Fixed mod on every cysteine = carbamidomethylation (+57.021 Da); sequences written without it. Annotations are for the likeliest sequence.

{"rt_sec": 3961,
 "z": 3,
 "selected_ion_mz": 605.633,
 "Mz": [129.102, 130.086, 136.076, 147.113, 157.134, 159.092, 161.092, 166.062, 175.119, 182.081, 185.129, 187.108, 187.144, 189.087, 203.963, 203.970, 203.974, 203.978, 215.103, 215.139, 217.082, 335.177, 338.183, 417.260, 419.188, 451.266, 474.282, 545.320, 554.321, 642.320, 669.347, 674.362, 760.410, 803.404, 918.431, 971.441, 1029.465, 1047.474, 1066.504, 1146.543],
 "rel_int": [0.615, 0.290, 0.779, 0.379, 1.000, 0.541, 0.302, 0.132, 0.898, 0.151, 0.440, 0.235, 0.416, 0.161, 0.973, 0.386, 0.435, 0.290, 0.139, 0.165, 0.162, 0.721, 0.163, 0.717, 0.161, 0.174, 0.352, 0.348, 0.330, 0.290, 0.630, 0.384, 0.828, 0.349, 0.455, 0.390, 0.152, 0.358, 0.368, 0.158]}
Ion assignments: 175.119 y1; 335.177 b5(2+); 417.260 b3; 669.347 b5; 159.092 imm(W); 918.431 y7; 674.362 y5; 1047.474 y8; 474.282 y3; 803.404 y6; 545.320 y4; 554.321 b4; 1146.543 y9; 1029.465 y8-H2O
Interpretation: RFLHDVEDEEAWIR (confidence 99%)
Elemental formula: C81H119N23O25 | Share of listed intensity explained: 39% | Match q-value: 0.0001 | Stretches of unproven order: R1-L3, W12-I13

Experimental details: The proteins were cleaved with trypsin. Mass spectrometer: Q Exactive.